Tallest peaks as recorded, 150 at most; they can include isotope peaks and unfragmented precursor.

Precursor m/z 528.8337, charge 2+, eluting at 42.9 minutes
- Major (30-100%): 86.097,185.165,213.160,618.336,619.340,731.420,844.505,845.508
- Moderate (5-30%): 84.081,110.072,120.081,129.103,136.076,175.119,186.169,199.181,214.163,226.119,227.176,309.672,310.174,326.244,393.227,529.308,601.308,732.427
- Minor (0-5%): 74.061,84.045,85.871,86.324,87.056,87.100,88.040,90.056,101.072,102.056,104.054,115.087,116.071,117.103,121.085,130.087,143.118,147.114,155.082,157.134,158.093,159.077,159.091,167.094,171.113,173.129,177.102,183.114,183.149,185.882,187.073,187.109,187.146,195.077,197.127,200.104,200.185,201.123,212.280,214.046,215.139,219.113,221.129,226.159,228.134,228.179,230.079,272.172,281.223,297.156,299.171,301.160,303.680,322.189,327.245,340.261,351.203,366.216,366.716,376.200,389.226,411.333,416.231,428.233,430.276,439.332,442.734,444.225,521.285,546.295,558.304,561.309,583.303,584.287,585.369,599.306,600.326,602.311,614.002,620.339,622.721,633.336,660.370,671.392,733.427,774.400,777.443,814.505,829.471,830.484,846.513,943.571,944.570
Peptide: LVILPQAFR (99%)
Elemental formula: C51H85N13O11
Precursor error: +3.5 ppm
Order not fixed by the main ion series: none
Interpreted peaks:
- y5, 618.336
- imm. L/I, 86.097
- b2, 213.160
- a2, 185.165
- y7, 844.505
- y5 isotope, 619.340
- y7 isotope, 845.508
- y6, 731.420
- b3, 326.244
- y5(2+), 309.672
- y6 isotope, 732.427
- y1, 175.119
- IL-28 internal, 199.181
- imm. F, 120.081
- y5(2+) isotope, 310.174
- y5-17, 601.308
- b2 isotope, 214.163
- a2 isotope, 186.169
- IL internal, 227.176
- PQ internal, 226.119
- y3, 393.227
- PQA internal, 297.156
- y4, 521.285
- y7 2nd isotope, 846.513
- imm. L/I isotope, 87.100
- b3 isotope, 327.245
- y5 2nd isotope, 620.339
- y8, 943.571
- imm. Q, 101.072
- imm. Q-17, 84.045
- PQAF internal, 444.225
- y6(2+), 366.216
- y5-17(2+), 301.160
- y5-17 isotope, 602.311
- y6 2nd isotope, 733.427
- y6(2+) isotope, 366.716
- y1-17, 158.093
- y8 isotope, 944.570
- a4, 411.333
- y3-17, 376.200
- y2, 322.189
- IL internal isotope, 228.179
- b4, 439.332
- AF internal, 219.113
- IL-28 internal isotope, 200.185
- QA internal, 200.104
- imm. F isotope, 121.085

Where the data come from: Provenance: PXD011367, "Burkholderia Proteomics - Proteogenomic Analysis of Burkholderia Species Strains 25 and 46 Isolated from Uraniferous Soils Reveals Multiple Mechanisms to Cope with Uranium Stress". Source organism: Burkholderia sp. H5.7(2011). Sample conditions: strain: SRS-46; genome: SAMN08567954; material: cells; treatment: untreated (no uranium); dose: 0 µM uranium; time: 1 day; medium: 4 M medium with 0.04% yeast extract. Digestion enzyme: trypsin. MS/MS acquired on Q Exactive.